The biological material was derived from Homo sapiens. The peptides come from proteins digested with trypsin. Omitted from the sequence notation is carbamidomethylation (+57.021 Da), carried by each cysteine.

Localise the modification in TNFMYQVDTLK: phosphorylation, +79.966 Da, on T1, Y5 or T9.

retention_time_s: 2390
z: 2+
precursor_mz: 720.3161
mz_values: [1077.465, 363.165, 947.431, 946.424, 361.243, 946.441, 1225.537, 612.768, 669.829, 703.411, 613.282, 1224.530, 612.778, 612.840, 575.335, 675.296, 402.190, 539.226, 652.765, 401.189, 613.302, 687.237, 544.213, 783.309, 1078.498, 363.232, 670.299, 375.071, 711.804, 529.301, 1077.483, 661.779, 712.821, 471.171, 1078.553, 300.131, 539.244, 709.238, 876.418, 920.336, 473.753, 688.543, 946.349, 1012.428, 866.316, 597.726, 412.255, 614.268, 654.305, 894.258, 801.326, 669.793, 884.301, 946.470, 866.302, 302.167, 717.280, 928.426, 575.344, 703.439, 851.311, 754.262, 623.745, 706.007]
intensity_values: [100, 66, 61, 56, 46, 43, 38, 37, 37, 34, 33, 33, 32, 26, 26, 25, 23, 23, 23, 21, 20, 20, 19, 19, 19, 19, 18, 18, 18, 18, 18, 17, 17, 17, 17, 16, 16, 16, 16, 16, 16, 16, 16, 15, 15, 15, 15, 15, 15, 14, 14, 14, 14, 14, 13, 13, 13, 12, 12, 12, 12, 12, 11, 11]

Modification at Y5 explains b3 at 363.165, y7 at 946.424 and y8 at 1077.465; modification at T1 does not. Compatible with y3 at 361.243 and y5 at 575.344: Y5. Not compatible: T9. Y5 carries the modification: TNFMY[Phospho]QVDTLK.

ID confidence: very high, 99%
Marked peaks:
* 361.243 = y3
* 575.344 = y5
* 946.424 = y7
* 1077.465 = y8
* 539.244 = y8²⁺
* 1224.530 = y9
* 612.768 = y9²⁺
* 669.793 = y10²⁺
* 363.165 = b3
* 928.426 = y7-H2O
* 946.349 = b7-H2O
* 711.804 = parent-NH3²⁺
* 670.299 = y10²⁺ 13C
* 947.431 = y7 13C
* 1225.537 = y9 13C